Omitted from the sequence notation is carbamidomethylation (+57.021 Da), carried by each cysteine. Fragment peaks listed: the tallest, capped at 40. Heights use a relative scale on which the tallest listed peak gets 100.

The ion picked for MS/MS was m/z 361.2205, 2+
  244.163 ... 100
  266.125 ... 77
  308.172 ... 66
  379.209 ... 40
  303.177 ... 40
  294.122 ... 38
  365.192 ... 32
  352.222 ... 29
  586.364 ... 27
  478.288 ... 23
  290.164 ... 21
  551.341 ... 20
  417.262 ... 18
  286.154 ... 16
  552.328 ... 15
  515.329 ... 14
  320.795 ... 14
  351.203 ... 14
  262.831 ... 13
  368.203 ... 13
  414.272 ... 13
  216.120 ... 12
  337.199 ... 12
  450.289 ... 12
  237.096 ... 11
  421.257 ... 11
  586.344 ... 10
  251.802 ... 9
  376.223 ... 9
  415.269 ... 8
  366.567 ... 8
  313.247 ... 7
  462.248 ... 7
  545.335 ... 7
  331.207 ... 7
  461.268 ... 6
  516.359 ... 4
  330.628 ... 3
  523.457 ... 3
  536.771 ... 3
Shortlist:
* IGHAVPK, fair, 75%
Annotation:
mz,ion
244.163,y2
266.125,int. GHA
290.164,b3-18
308.172,b3
352.222,precursor-18^2
365.192,int. GHAV
379.209,b4
414.272,y4

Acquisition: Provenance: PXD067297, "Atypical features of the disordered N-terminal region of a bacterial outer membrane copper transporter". The sample was sourced from Caulobacter vibrioides NA1000. The proteins underwent trypsin digestion. The instrument was timsTOF Pro.